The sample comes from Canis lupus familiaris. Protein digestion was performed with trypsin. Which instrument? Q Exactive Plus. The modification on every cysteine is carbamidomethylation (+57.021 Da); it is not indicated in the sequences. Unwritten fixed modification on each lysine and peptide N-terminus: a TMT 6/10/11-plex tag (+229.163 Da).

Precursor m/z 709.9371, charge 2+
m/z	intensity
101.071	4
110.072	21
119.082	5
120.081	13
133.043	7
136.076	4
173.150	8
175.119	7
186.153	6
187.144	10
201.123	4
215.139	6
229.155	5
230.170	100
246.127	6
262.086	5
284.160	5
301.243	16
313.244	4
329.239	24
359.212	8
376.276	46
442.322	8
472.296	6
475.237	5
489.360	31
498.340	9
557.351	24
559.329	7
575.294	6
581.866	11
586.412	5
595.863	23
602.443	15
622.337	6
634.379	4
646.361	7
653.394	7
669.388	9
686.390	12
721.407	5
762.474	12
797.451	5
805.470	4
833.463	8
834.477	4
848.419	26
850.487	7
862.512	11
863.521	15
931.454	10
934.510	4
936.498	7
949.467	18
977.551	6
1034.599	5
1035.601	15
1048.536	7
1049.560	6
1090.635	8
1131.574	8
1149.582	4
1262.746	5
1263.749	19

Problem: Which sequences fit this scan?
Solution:
  VLDEFKPL, probability 98%

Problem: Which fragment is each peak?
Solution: 120.081 imm F, 229.155 y2, 230.170 whole tag, 301.243 a1, 329.239 b1, 442.322 b2, 557.351 b3, 586.412 y3, 595.863 b6++, 634.379 internal EFK, 686.390 b4, 805.470 a5, 833.463 b5, 977.551 y6, 1090.635 y7